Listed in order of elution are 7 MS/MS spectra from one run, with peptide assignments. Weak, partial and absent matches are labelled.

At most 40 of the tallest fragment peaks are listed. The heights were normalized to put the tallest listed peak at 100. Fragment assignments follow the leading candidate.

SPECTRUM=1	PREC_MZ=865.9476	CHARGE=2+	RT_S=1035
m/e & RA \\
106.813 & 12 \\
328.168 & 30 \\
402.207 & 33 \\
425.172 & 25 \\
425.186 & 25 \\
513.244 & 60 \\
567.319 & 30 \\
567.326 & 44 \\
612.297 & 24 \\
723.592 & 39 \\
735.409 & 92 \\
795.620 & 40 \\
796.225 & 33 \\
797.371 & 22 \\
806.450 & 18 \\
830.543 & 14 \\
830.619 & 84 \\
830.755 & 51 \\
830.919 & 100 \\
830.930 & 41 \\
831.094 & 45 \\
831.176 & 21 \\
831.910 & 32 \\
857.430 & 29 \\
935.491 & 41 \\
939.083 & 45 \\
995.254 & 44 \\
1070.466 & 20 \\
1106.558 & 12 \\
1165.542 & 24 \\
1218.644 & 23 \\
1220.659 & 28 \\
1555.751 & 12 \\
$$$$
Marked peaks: 567.326 = y5, 735.409 = y7, 806.450 = y8, 935.491 = y9, 1218.644 = y12, 513.244 = b6, 857.430 = precursor-NH3^2+
Potential peptides:
1) AQGGAQPSVEAPAPPRPT - 0.90
Error: +3.4 ppm
Bonds covered: 5 of 17
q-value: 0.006
Organism: Mus musculus
Order not shown by the fragments: A1-Q6, P7-V9, P12-A13, P14-T18

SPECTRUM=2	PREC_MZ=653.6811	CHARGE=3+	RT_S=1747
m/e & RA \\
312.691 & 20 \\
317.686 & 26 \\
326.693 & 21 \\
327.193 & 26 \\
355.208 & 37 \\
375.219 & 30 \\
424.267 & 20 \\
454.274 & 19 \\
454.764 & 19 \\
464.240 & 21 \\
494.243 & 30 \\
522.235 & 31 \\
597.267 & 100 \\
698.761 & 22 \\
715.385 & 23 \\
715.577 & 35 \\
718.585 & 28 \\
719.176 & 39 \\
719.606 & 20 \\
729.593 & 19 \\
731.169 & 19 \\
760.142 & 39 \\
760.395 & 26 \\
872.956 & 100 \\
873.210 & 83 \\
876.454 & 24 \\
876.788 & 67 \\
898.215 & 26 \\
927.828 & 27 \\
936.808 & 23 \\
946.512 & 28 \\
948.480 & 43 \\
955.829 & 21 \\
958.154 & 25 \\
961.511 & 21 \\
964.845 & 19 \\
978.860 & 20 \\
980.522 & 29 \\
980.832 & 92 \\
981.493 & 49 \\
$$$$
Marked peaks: no assignments
Potential peptides: no peptide assigned

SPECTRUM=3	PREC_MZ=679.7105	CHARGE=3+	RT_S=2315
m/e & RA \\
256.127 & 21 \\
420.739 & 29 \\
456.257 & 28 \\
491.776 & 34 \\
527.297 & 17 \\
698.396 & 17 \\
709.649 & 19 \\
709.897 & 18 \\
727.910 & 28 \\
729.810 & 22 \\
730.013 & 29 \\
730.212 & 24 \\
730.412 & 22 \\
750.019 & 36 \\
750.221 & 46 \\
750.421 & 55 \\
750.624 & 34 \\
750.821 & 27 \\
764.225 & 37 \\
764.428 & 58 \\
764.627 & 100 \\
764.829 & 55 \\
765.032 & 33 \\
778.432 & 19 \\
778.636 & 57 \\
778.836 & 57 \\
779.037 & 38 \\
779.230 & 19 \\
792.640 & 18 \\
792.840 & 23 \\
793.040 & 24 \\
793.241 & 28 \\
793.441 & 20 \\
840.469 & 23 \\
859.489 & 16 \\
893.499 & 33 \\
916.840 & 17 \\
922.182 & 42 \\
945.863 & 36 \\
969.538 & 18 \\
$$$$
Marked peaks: no assignments
Potential peptides: none found

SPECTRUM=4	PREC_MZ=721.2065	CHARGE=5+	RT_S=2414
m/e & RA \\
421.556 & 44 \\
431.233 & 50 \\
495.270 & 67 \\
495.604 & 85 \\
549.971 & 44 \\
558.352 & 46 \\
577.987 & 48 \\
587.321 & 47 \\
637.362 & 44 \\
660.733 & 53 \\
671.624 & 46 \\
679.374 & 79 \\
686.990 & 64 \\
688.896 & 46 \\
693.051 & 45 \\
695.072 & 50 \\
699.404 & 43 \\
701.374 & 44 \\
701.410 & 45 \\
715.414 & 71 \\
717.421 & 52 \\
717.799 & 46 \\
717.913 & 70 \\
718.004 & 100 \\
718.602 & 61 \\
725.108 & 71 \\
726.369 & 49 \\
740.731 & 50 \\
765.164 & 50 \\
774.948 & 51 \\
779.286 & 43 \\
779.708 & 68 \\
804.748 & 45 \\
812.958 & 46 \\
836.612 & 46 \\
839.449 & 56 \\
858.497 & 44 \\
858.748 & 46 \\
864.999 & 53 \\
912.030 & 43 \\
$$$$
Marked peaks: no assignments
Potential peptides: no reliable match

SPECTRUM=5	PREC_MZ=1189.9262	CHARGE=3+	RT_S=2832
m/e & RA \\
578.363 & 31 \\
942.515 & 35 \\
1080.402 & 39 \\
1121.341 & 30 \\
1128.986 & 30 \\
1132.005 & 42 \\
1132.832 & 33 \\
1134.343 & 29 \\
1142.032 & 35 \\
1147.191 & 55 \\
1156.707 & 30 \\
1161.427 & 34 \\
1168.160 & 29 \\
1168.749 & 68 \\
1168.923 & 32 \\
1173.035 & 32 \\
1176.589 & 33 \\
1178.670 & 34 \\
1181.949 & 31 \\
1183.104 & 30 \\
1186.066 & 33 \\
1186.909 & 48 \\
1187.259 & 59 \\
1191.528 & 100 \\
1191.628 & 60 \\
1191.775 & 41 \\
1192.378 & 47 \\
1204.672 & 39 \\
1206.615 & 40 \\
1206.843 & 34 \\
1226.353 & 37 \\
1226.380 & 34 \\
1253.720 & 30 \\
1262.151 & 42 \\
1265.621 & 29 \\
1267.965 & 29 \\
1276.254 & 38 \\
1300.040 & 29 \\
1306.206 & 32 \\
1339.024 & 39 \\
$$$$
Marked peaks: no assignments
Potential peptides: no confident match

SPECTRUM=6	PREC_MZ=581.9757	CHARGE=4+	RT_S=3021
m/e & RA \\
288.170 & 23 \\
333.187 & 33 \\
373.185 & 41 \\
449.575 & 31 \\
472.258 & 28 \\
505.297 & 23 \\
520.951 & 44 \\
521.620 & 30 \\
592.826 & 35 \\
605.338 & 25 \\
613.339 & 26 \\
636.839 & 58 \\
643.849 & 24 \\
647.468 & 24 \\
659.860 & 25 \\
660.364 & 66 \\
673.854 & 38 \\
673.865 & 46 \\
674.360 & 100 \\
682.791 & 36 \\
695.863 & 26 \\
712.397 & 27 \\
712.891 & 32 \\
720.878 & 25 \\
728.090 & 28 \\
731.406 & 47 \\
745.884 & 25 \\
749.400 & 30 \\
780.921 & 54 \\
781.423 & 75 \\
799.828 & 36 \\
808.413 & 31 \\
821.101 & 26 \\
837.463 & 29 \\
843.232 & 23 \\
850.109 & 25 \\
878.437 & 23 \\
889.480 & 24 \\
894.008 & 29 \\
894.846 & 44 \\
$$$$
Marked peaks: no assignments
Potential peptides: no confident match

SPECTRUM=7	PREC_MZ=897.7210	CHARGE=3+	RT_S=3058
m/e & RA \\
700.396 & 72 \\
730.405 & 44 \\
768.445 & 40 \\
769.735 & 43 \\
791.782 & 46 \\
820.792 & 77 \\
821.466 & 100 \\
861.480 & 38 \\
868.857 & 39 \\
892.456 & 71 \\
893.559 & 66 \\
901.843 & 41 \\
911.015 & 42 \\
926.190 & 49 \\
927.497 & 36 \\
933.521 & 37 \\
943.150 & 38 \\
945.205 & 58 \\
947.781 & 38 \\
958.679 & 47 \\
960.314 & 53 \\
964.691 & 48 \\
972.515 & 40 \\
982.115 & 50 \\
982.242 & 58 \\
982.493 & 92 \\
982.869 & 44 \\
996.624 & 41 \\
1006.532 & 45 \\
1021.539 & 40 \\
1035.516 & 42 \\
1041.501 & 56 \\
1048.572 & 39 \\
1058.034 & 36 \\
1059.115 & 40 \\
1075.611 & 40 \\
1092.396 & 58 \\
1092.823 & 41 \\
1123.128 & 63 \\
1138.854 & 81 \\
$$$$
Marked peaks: no assignments
Potential peptides: no peptide assigned

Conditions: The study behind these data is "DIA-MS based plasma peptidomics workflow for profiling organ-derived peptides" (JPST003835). The origin of the sample is Mus musculus. Sample conditions: material: cerebellum; extract: endogenous peptide extract. The peptides were analyzed without enzymatic digestion. The instrument in this experiment was timsTOF HT.